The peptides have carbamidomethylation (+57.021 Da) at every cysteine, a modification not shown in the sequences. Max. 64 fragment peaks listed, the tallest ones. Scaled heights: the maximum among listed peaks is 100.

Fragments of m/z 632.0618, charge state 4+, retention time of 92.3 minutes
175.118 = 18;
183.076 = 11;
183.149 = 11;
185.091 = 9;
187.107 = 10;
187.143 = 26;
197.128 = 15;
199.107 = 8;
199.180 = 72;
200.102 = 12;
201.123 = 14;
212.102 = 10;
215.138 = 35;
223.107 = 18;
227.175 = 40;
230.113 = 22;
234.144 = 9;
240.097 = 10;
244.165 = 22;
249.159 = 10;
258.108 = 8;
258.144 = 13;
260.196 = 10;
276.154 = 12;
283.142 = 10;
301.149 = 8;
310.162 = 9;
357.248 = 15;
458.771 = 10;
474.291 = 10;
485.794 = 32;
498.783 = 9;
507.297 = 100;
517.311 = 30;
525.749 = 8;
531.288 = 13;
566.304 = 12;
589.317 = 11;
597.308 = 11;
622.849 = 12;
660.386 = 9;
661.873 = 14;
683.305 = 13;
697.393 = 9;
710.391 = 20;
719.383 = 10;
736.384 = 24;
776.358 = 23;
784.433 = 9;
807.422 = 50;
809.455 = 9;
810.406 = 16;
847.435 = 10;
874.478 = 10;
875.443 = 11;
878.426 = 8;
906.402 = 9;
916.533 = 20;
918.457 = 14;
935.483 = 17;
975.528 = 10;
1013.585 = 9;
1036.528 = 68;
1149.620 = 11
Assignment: KGIAFPTCVSVNNCVCHHSPLK [90%]
PTMs: only the fixed ones
Calculated monoisotopic mass: 2524.2137 Da
Intensity explained: 10%
Bonds covered: 7 of 21
From protein: Proliferation-associated 2G4, b (pa2g4b, A0A671VN43)
Protein positions: 72-93
Neutral mass: 2524.218 Da
Peak annotations: 517.31 -> b5, 776.36 -> y13 2+, 357.25 -> y3, 683.31 -> y11 2+, 875.44 -> b8, 260.20 -> y2, 878.43 -> y7

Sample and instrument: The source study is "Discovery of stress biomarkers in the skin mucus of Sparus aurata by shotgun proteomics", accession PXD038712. The sample was obtained from Sparus aurata. Conditions of this sample: material: skin mucus; treatment: hypoxia. Cleavage enzyme: trypsin. Acquired on Q Exactive.